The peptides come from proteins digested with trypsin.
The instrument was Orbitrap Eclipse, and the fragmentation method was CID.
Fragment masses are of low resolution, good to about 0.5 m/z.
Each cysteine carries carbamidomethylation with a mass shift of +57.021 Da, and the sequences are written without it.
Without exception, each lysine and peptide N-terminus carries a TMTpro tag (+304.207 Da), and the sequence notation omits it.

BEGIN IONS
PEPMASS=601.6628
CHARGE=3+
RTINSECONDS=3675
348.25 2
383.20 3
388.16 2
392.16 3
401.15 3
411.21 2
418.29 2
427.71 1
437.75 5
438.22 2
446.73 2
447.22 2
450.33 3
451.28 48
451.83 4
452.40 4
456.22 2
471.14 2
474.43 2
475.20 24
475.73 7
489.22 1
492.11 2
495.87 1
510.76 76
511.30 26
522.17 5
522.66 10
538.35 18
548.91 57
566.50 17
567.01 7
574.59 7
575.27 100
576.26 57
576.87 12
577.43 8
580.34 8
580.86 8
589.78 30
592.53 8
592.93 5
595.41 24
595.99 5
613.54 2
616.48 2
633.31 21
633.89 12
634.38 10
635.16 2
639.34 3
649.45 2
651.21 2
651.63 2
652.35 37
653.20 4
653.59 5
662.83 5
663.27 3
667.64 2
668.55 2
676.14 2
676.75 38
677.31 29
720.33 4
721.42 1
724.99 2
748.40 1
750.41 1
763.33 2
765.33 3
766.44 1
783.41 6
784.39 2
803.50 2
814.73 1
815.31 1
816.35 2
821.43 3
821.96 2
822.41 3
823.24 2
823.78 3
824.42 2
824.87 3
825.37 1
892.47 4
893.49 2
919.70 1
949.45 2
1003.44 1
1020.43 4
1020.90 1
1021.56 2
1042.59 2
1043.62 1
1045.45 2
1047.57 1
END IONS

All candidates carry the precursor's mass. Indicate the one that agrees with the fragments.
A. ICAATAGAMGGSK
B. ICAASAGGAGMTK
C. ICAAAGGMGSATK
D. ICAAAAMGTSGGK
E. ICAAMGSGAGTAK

ICAATAGAMGGSK, option A.

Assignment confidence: 0.99
Fragment assignments:
* 451.28 = y1
* 538.35 = y2
* 595.41 = y3
* 652.35 = y4
* 783.41 = y5
* 456.22 = y7²⁺
* 418.29 = b1
* 720.33 = b4
* 821.43 = b5
* 892.47 = b6
* 475.20 = b7²⁺
* 1020.43 = b8
* 510.76 = b8²⁺
* 633.31 = b11²⁺
* 676.75 = b12²⁺
* 653.20 = y4 iso1
* 721.42 = b4 iso1
* 784.39 = y5 iso1
* 893.49 = b6 iso1